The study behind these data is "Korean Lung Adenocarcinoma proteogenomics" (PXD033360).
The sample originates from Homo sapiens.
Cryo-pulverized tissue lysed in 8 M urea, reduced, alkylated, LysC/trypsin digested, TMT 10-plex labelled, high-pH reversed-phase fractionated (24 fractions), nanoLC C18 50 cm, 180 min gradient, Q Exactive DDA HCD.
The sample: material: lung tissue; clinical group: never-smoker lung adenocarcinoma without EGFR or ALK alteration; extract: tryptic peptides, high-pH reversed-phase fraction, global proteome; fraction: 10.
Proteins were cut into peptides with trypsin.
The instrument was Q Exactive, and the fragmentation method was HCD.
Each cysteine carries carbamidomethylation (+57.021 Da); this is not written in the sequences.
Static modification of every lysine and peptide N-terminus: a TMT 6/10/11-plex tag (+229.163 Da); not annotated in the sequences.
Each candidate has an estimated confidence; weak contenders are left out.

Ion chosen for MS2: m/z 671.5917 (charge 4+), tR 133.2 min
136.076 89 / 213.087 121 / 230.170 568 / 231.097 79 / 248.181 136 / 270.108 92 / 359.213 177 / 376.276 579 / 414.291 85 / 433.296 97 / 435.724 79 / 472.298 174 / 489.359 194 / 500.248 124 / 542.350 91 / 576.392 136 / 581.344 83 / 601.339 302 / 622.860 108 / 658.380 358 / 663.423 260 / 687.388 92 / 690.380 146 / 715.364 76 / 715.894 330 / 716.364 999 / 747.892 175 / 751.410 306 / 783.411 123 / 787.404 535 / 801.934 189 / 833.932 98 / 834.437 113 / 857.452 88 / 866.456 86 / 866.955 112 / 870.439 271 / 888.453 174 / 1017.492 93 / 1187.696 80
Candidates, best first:
- ELEDATETADAM[Oxidation]NREVSSLK: 99%
Calculated mass: 2682.3424 Da
Precursor error: -1.7 ppm
Explained intensity: 82%
Cleavages seen: 15 of 19
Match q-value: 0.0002
Source protein: Myosin-9 (MYH9, P35579)
Residues: 1899-1918
Residues the ladder does not order: A11-M12, N13-V16
Fragment ions: 716.364 (b(4)); 376.276 (y(1)); 230.170 (cleaved tag); 787.404 (b(5)); 658.380 (y(10)-CH4SO^2); 715.894 (y(11)-CH4SO^2); 751.410 (y(12)-CH4SO^2); 601.339 (b(3)); 870.439 (b(6)-H2O); 663.423 (y(4)); 489.359 (y(2)); 801.934 (y(13)-CH4SO^2); 359.213 (b(1)); 747.892 (y(11)^2); 472.298 (b(2)); 888.453 (b(6)); 690.380 (y(10)^2); 576.392 (y(3)); 783.411 (y(12)^2); 213.087 (internal TE-H2O); 834.437 (y(13)^2 isotope); 833.932 (y(13)^2); 1017.492 (b(7)); 581.344 (y(8)^2); 231.097 (internal TE)